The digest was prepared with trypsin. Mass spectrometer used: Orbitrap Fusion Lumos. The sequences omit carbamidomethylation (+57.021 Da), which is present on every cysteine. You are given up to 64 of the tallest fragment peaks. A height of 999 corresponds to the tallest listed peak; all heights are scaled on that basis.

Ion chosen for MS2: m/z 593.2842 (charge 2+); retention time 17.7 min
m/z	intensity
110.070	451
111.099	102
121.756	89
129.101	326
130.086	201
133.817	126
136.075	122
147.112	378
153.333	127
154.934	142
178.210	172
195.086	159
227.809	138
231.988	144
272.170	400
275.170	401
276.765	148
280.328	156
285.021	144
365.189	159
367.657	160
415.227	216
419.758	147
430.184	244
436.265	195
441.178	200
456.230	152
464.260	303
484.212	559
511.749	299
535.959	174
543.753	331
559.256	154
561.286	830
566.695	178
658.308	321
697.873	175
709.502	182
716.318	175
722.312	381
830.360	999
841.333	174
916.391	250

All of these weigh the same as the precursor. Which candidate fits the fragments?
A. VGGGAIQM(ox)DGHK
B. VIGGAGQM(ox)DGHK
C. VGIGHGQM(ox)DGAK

Best fit: C
Compare the matched b and y ions: 2 for A, 4 for B and 7 for C.

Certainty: 99%
Peak labels:
H immonium: 110.07
a2: 129.10
y1-NH3: 130.09
y1: 147.11
y3: 275.17
internal GIGH: 365.19
y8^2: 430.18
a5: 436.27
b5: 464.26
y11-CH4SO^2: 511.75
y11^2: 543.75
p-CH4SO^2: 561.29
y7-CH4SO: 658.31
y7: 722.31
y9: 916.39